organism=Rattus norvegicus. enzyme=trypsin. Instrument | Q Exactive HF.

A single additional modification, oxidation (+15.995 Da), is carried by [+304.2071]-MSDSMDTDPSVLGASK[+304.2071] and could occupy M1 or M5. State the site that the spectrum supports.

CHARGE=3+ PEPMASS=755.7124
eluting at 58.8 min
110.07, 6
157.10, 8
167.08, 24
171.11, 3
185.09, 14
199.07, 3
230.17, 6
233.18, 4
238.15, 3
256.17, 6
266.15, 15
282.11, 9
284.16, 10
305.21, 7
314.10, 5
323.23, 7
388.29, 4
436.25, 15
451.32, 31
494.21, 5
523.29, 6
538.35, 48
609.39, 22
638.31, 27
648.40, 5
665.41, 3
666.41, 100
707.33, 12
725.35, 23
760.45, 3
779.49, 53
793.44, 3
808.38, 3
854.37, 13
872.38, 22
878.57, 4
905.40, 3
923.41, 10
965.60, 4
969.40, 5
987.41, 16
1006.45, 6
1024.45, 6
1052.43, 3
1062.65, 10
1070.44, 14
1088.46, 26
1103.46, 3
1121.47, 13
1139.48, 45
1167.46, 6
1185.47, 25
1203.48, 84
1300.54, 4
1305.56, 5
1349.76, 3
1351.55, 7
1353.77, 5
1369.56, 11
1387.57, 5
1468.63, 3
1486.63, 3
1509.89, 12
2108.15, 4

The site is M5, that is, [+304.2071]-MSDSM[+15.9949]DTDPSVLGASK[+304.2071]. A fit to b1 at 436.25, b3 at 638.31 and b4 at 725.35 is obtained with M5 and not with M1.

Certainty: very high
Marked peaks: int. PS-CO at 157.10, int. PS-H2O at 167.08, int. LG at 171.11, int. PS at 185.09, int. PSV-H2O at 266.15, int. PSV at 284.16, whole tag at 305.21, b1 at 436.25, y1 at 451.32, b2 at 523.29, y2 at 538.35, y3 at 609.39, b3 at 638.31, y4-H2O at 648.40, y4 at 666.41, b4-H2O at 707.33, b4 at 725.35, y5 at 779.49, b5-CH4SO at 808.38, b5-H2O at 854.37, b5 at 872.38, y6 at 878.57, b6-CH4SO at 923.41, y7 at 965.60, b6-H2O at 969.40, b6 at 987.41, b7-CH4SO at 1024.45, y8 at 1062.65, b7-H2O at 1070.44, b7 at 1088.46, b8-CH4SO at 1139.48, b8-H2O at 1185.47, b8 at 1203.48, b9 at 1300.54, b10-H2O at 1369.56, b10 at 1387.57, b11-H2O at 1468.63, b11 at 1486.63